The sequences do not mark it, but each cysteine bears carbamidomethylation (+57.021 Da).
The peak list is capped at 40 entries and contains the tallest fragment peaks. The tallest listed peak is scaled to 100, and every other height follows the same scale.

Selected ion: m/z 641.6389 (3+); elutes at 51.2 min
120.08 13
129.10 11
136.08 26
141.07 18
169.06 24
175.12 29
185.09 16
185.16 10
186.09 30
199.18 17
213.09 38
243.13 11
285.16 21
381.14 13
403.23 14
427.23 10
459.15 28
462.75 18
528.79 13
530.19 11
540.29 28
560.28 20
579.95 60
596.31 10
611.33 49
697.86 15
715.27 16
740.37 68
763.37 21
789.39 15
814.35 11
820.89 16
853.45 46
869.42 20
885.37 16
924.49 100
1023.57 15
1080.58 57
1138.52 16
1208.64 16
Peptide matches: {"ANPDMDAQGVAIEAHLDR": 0.99}
PTMs: none; Error: -0.2 ppm; Stretches of unproven order: A1-N2, D6-A7, L16-D17
Fragment matches: 175.12 is y1, 403.23 is y3, 540.29 is y4, 611.33 is y5, 740.37 is y6, 853.45 is y7, 427.23 is y7^2, 924.49 is y8, 462.75 is y8^2, 1023.57 is y9, 1080.58 is y10, 1208.64 is y11, 697.86 is y13^2, 763.37 is y14^2, 820.89 is y15^2, 869.42 is y16^2, 579.95 is y16^3, 186.09 is b2, 715.27 is b7, 596.31 is y11-17^2, 169.06 is b2-17, 381.14 is b4-17, 185.09 is int(PD-28), 213.09 is int(PD), 243.13 is int(IE), 285.16 is int(QGV), 459.15 is int(PDMD), 530.19 is int(PDMDA)

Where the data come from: Digestion enzyme: trypsin. Spectra from Q Exactive, fragmentation method HCD.